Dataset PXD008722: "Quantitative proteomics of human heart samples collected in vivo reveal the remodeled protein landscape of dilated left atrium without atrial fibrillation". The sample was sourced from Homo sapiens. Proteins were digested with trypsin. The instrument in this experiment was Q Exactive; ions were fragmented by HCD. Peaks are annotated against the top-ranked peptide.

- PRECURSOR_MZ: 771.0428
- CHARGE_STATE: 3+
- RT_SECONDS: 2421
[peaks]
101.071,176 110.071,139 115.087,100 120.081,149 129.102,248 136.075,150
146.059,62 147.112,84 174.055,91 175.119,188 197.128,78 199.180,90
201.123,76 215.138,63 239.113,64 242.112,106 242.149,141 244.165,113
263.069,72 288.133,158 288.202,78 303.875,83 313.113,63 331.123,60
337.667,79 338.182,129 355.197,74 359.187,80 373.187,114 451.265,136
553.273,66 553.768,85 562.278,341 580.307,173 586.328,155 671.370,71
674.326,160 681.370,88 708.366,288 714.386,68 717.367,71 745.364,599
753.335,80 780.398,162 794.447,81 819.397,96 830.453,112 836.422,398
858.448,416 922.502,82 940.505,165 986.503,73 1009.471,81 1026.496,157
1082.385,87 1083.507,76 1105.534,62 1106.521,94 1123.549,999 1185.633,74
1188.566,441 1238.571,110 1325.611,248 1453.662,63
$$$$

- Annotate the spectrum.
  175.119 is y1 | 338.182 is y2 | 451.265 is y3 | 580.307 is y4 | 708.366 is y5 | 836.422 is y6 | 1026.496 is y7 | 1123.549 is y8 | 562.278 is y8++ | 1238.571 is y9 | 1325.611 is y10 | 1453.662 is y11 | 819.397 is y13++ | 674.326 is b6 | 337.667 is b6++ | 745.364 is b7 | 373.187 is b7++ | 858.448 is b8 | 986.503 is b9 | 1188.566 is b11 | 1009.471 is y7-NH3 | 1105.534 is y8-H2O | 1106.521 is y8-NH3 | 553.273 is y8-H2O++ | 553.768 is y8-NH3++ | 681.370 is b7-CH4SO | 794.447 is b8-CH4SO | 922.502 is b9-CH4SO | 717.367 is a7 | 830.453 is a8 | 242.149 is int LQ | 288.133 is int PW[Trp->Kynurenin] | 313.113 is int QSD-H2O | 331.123 is int QSD | 101.071 is immonium Q | 136.075 is immonium Y

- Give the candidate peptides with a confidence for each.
  #1 IREGM[Oxidation]AALQSDPW[Trp->Kynurenin]QQELYR (strong, 90%)